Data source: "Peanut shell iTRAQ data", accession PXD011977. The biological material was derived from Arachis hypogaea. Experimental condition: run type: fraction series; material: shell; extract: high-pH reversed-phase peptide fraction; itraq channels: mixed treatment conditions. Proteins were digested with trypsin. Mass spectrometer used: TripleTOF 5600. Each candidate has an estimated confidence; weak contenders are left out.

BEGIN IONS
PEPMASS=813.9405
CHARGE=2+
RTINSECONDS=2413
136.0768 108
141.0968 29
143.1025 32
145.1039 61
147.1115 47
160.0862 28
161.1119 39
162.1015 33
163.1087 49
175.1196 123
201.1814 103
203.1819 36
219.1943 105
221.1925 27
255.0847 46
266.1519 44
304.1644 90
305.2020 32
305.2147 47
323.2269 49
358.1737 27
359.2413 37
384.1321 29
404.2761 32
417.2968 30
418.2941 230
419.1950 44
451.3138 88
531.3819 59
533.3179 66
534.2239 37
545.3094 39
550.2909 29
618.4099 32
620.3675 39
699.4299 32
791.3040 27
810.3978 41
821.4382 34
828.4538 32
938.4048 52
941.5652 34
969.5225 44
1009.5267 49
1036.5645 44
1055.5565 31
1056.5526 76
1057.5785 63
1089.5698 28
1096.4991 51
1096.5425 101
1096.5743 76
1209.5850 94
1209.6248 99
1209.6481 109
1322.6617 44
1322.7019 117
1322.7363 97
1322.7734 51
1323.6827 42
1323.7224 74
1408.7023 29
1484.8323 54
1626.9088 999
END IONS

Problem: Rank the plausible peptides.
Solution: [iTRAQ8plex]-LISGMYLGEIAR [99%]

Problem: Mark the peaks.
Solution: 1626.9088: parent, 418.2941: b1, 175.1196: y1, 136.0768: immonium Y, 1096.5425: y10, 1209.6248: y11, 531.3819: b2, 1009.5267: y9, 305.2147: whole tag, 969.5225: b6, 545.3094: y5, 359.2413: y3, 821.4382: y7, 618.4099: b3

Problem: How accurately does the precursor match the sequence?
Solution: m/z calculated: 813.9632. Resulting error: -27.8 ppm.

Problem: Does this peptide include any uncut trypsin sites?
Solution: Missed cleavages: none.

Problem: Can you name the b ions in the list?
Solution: b1, b2, b3 and b6.